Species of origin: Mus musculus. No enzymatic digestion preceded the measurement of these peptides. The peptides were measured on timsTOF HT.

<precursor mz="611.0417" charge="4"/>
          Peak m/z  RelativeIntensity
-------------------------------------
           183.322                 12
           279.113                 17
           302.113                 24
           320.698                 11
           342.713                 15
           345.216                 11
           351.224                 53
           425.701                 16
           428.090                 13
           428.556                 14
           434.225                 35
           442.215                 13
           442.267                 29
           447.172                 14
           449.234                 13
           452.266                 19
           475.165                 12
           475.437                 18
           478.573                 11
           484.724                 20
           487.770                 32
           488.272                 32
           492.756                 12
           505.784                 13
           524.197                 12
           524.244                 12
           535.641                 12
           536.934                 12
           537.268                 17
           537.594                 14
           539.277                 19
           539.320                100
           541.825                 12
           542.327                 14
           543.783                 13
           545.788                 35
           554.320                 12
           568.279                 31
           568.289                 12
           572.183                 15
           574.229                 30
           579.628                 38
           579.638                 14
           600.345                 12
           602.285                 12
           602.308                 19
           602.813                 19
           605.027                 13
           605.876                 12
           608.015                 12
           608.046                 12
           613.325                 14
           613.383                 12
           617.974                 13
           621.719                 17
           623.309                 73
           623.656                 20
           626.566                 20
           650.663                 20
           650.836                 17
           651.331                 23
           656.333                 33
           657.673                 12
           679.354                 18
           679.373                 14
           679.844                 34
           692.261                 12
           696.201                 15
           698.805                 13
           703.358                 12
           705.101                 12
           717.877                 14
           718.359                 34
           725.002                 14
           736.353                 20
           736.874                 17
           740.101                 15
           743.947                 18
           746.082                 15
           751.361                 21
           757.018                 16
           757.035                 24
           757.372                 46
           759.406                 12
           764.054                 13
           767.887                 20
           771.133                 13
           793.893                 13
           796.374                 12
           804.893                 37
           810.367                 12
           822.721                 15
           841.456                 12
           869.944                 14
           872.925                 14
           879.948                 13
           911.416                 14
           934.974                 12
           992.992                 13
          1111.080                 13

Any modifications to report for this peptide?
Yes. Mods: acetylation on the N-terminus.

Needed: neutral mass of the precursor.
Neutral mass: 2440.138 Da; formula: (m/z − 1.00728) × 4.

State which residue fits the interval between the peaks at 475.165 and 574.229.
The observed gap, 99.064, agrees with the residue mass of valine (V), 99.068.

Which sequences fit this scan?
[+42.0106]-MDWVMKHNGPNDASDGTVRLR
Confidence in the match: 0.99
Close rivals: -

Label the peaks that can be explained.
351.224: y6²⁺
487.770: y9²⁺
602.308: y11²⁺
650.836: y12²⁺
434.225: y12³⁺
679.354: y13²⁺
736.353: y14²⁺
804.893: y15²⁺
536.934: y15³⁺
579.628: y16³⁺
623.309: y17³⁺
656.333: y18³⁺
718.359: y19³⁺
475.165: b3
574.229: b4
342.713: y6-NH3²⁺
796.374: y15-NH3²⁺
447.172: a3
488.272: y9²⁺ iso1
537.268: y15³⁺ iso1
602.813: y11²⁺ iso1

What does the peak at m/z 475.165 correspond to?
What appears at m/z 475.165 is b3, namely the first 3 residues (MDW), charge 1+.